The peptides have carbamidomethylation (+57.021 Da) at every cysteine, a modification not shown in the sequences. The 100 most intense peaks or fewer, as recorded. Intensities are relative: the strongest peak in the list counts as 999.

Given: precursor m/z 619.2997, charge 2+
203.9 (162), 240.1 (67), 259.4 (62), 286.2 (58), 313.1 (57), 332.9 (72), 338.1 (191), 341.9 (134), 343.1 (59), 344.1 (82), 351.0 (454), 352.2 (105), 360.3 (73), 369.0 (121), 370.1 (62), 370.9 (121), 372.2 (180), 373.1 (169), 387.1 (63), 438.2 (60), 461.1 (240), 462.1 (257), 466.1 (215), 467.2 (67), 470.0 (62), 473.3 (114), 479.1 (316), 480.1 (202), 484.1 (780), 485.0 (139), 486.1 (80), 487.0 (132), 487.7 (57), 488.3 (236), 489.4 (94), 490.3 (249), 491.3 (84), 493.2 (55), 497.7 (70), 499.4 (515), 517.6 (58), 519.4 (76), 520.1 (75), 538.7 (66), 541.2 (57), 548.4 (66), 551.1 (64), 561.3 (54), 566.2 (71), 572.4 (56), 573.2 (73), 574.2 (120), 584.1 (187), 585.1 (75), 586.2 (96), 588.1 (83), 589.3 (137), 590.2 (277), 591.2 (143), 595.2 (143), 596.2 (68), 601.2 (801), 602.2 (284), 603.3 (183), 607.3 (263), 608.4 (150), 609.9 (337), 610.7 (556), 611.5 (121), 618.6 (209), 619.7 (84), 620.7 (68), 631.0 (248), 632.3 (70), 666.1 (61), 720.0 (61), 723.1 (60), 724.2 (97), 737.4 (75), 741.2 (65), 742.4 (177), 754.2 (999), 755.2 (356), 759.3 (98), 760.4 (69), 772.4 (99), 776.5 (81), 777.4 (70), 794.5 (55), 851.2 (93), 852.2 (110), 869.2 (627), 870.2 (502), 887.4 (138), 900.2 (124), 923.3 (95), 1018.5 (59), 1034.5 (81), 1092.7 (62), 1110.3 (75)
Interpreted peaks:
203.9  y2 +GK
351.0  y3 +F
479.1  y4 +Q
607.3  y5 +Q
754.2  y6 +F
869.2  y7 +D
499.4  y8^2 +K
369.0  b3 +[-17.0265]-QEK
484.1  b4 +D
631.0  b5 +F
759.3  b6 +Q
887.4  b7 +Q
461.1  y4-H2O
462.1  y4-NH3
466.1  b4-H2O
741.2  b6-H2O
609.9  parent-H2O^2
352.2  y3 13C
485.0  b4 13C
755.2  y6 13C
Peptide matches:
1. [-17.0265]-QEKDFQQFGK [0.99]
Modifications: cyclisation to pyroglutamate on the N-terminus | Calculated monoisotopic mass: 1236.5775 Da | Share of listed intensity explained: 40% | Cleavages seen: 7 of 9 | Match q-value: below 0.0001 | Organism: Escherichia coli | Order taken from the database: Q1-E2, G9-K10

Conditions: Organism: Escherichia coli. Sample details: material: cells. Proteolytic enzyme: trypsin. Precursors were fragmented using CID; instrument: LTQ Orbitrap Elite. Fragment tolerance: 0.5 m/z.